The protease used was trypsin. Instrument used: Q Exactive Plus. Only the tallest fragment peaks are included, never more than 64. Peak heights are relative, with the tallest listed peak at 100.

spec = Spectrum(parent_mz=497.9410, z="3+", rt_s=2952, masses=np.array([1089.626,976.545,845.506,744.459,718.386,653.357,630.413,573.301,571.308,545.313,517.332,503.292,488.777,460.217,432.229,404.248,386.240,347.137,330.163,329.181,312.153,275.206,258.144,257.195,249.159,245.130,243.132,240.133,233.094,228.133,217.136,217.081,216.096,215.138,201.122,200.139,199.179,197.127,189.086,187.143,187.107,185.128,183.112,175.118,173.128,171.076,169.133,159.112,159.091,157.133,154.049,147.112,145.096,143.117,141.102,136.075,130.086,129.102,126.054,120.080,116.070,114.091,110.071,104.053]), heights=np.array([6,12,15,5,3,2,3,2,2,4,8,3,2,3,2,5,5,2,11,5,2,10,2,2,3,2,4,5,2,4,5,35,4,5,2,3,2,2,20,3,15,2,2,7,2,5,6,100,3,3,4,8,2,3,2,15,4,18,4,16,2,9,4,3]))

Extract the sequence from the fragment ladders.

Precursor (3+) at m/z 497.9410: neutral mass 1490.801 Da.

y ions in order from the C-terminus, measured from water plus a proton (19.018):
y1 147.112: +128.094 = K
y2 275.206: +128.094 = K
y3 404.248: +129.042 = E
y4 517.332: +113.084 = L/I
y5 630.413: +113.081 = L/I
y6 744.459: +114.046 = N
y7 845.506: +101.047 = T
y8 976.545: +131.039 = M
y9 1089.626: +113.081 = L/I
Between the last y ion and the whole peptide (MH+): 402.18 = a stretch of undetermined residues

So far the sequence reads [gap 402.18]LMTNLLEKK, with masses in place of the unread parts. Read L as L or I.

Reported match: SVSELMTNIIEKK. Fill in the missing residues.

402.18: SVSE, 402.175 by calculation
Total: 1490.801 Da calculated, 1490.801 Da from the precursor.

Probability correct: 0.99
Interpreted peaks: y_1 +K (147.112); y_2 +K (275.206); y_3 +E (404.248); y_4 +I (517.332); y_5 +I (630.413); y_6 +N (744.459); y_7 +T (845.506); y_8 +M (976.545); y_8++ (488.777); y_9 +L (1089.626); y_9++ (545.313); y_11++ +SE (653.357); b_2 +SV (187.107); y_1-H2O (129.102); y_1-NH3 (130.086); y_2-H2O (257.195); y_3-H2O (386.240); a_2 (159.112); internal-SE-CO (189.086); internal-NI-CO (200.139); internal-EL-CO (215.138); internal-TN (216.096); internal-SE (217.081); internal-LM-CO (217.136); internal-NI (228.133); internal-MT (233.094); internal-EK-H2O (240.133); internal-EL (243.132); internal-LM (245.130); internal-EK (258.144); internal-SEL-H2O (312.153); internal-TNI (329.181); internal-SEL (330.163); internal-MTN (347.137); internal-LMTN (460.217); M immonium (104.053)